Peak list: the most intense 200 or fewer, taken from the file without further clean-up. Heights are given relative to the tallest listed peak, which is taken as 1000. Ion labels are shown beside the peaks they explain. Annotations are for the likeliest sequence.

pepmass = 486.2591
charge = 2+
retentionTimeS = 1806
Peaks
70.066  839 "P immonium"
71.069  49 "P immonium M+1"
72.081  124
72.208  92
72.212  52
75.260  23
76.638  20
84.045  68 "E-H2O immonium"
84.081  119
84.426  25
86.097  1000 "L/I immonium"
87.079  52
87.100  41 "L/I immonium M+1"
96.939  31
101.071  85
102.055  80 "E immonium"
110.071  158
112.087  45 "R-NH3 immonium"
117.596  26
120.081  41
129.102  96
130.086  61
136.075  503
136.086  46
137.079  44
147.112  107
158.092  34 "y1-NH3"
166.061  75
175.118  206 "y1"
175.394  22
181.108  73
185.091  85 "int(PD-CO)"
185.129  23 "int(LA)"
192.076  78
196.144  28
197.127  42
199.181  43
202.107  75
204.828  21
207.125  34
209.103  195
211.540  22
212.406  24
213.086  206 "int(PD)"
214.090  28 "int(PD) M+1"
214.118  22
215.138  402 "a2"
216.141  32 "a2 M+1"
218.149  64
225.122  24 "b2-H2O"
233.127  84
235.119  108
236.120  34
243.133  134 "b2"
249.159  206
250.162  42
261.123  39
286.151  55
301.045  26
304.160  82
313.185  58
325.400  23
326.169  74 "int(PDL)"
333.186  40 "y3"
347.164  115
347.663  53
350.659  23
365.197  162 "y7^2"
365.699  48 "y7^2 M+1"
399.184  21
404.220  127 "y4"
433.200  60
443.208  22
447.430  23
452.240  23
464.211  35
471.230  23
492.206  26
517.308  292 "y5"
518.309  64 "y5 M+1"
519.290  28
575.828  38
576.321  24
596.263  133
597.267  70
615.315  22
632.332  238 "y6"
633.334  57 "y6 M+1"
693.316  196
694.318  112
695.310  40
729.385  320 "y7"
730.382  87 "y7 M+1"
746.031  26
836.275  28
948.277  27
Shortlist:
  LEPDLASAR [very high]
Elemental formula: C41H70N12O15 | Precursor mass error: -4.8 ppm | Bonds covered: 6 of 8 | Organism: Nitrospira moscoviensis | Neutral mass: 970.504 Da | Order taken from the database: L1-E2, S7-A8

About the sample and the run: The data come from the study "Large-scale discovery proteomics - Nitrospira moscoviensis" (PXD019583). The sample under study is from Nitrospira moscoviensis. The sample: run type: fraction series; strain: M-1; genome: NZ_CP011801.1; material: cells; medium: NOB mineral salts medium with nitrite; setting: membrane bioreactor, steady state; extract: soluble protein fraction, high pH reversed-phase fractionated; fraction: high pH fraction 8. Protease used: trypsin. Spectrometer: Q Exactive.